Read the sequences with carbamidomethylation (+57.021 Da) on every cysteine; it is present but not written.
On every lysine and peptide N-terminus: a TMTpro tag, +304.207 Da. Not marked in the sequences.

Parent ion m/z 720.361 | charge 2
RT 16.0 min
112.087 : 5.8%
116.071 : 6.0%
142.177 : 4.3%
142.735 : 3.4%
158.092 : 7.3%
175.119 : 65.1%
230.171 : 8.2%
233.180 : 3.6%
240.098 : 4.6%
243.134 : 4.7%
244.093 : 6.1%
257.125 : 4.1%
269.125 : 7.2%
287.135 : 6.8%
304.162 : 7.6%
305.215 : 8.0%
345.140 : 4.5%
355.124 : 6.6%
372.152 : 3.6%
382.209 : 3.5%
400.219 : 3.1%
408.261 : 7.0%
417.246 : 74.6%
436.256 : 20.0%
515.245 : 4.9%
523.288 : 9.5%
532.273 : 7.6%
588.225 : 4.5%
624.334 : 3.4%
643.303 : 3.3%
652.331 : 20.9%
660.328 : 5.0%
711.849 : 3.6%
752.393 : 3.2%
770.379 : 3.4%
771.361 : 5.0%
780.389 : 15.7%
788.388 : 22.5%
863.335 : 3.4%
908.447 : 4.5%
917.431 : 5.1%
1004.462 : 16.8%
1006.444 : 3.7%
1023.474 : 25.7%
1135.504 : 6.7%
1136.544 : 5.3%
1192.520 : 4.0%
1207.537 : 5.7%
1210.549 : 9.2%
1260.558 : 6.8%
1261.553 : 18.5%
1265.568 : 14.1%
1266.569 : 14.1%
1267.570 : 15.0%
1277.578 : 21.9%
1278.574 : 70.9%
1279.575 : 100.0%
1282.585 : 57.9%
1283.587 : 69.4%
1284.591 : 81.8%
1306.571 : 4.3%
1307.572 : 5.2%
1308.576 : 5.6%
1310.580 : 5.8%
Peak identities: 112.09 [immonium R-NH3], 158.09 [y(1)-NH3], 175.12 [y(1)], 287.14 [y(2)-NH3], 304.16 [y(2)], 305.22 [cleaved tag], 345.14 [SEQ internal], 372.15 [QQD internal], 400.22 [y(3)-NH3], 408.26 [a(1)], 417.25 [y(3)], 436.26 [b(1)], 515.25 [y(4)-NH3], 523.29 [b(2)], 532.27 [y(4)], 624.33 [a(3)], 643.30 [y(5)-NH3], 652.33 [b(3)], 660.33 [y(5)], 711.85 [prec-NH3(2+)], 752.39 [a(4)], 770.38 [y(6)-H2O], 771.36 [y(6)-NH3], 780.39 [b(4)], 788.39 [y(6)], 908.45 [b(5)], 917.43 [y(7)], 1004.46 [y(8)], 1006.44 [b(6)-NH3], 1023.47 [b(6)]
Rank 1: MSEQQDLER
P(correct): 0.99
Next best: none close
Elemental formula: C52[13C]7H99N15[15N]2O22S | Theoretical neutral mass: 1438.7047 Da | Bond coverage: 8 of 8 | Species: Homo sapiens | Residues whose order the peaks leave open: none

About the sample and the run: Sample source (organism): Homo sapiens. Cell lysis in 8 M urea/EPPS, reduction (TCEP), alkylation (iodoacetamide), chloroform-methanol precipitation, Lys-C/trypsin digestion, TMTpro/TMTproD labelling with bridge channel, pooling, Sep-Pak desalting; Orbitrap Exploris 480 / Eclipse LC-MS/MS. The proteins were cleaved with trypsin. Fragmentation technique: HCD.